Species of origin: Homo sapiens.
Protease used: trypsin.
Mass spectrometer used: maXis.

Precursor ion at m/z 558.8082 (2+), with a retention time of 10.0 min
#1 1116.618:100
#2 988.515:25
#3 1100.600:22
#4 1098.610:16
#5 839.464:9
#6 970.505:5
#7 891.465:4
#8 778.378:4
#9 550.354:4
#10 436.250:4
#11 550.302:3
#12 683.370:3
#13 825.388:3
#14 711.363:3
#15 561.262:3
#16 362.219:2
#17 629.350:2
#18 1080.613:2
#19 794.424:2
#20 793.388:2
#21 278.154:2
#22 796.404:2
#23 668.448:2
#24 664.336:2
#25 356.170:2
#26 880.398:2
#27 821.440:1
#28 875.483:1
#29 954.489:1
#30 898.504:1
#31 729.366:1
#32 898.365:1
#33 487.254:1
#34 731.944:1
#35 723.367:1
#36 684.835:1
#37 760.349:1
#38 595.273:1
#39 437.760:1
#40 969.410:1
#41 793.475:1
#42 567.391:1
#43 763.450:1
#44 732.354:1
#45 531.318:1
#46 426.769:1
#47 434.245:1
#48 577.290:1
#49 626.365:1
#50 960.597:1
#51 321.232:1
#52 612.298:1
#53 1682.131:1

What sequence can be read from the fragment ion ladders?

The precursor ion (m/z 558.8082, charge 2+) has a neutral mass of 1115.602 Da.

Take water plus a proton (19.018) as the start and read the y series from the C-terminus:
y2 278.154: +259.136 = a gap (could be K + M, in either order)
y? 434.245: +156.091 = a gap (could be R, or G + V, in either order)
y? 664.336: +230.091 = a gap (could be E + T, or M + V, in either order)
y? 778.378: +114.042 = N
y? 891.465: +113.087 = L/I
y? 988.515: +97.050 = P
Taking the last y ion from MH+ leaves 128.09 = K

b ions, from the N-terminus, starting at a proton (1.007):
b? 683.370: +682.363 = unidentified residues
b? 839.464: +156.094 = a gap (could be R, or G + V, in either order)
b? 970.505: +131.041 = M
What is left from the last b ion to MH+ less water: 128.09 = K

The steps fix KPLN<230.091><156.094>MK, where a mass stands for residues that they leave open. L stands for leucine or isoleucine, which have the same mass.

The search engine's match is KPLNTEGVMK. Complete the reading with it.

230.091 Da is TE, whose residues add up to 230.090.
156.094 Da is GV, whose residues add up to 156.090.
Whole peptide: calculated 1115.601 Da, measured 1115.602.

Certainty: high, 99%
Annotation: 278.154 y2, 434.245 y4, 664.336 y6, 778.378 y7, 891.465 y8, 988.515 y9, 683.370 b6, 839.464 b8, 970.505 b9, 321.232 b3-H2O, 723.367 b7-NH3, 1116.618 parent, 612.298 internal-PLNTEG